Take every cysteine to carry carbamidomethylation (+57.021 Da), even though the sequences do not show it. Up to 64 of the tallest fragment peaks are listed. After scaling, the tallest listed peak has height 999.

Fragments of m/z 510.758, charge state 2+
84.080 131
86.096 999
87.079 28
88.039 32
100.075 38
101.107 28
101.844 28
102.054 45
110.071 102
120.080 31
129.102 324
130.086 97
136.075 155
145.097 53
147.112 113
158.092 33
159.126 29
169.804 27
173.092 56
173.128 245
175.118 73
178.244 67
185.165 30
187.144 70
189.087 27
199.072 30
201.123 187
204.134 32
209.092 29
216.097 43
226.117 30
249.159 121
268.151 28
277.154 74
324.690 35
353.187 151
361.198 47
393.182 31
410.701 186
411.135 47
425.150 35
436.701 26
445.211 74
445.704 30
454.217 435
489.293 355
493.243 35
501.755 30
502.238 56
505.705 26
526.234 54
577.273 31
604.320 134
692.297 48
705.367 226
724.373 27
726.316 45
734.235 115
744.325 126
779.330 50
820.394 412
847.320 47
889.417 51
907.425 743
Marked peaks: immonium K-NH3 (84.080); immonium L/I (86.096); immonium D (88.039); immonium K (101.107); y1-H2O (129.102); y1-NH3 (130.086); y1 (147.112); a2 (173.128); b2 (201.123); y5++ (353.187); y6++ (410.701); y7-H2O++ (445.211); y7-NH3++ (445.704); y7++ (454.217); y3 (489.293); precursor-H2O++ (501.755); y4 (604.320); y5 (705.367); y6 (820.394); y7-H2O (889.417); y7 (907.425)
Best candidate: ISDTDWRK 99%
Monoisotopic mass: 1019.5036 Da; Matched intensity: 70%; Cleavages seen: 6 of 7; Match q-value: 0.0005; Observed mass: 1019.501 Da; Order taken from the database: W6-R7

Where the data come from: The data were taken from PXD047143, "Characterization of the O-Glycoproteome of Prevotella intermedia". The sample material stems from Prevotella intermedia ATCC 25611 = DSM 20706. Recorded for this sample: strain: ATCC 25611. The protein sample was treated with trypsin for digestion. The mass spectrometer used for acquisition was Orbitrap Fusion Lumos.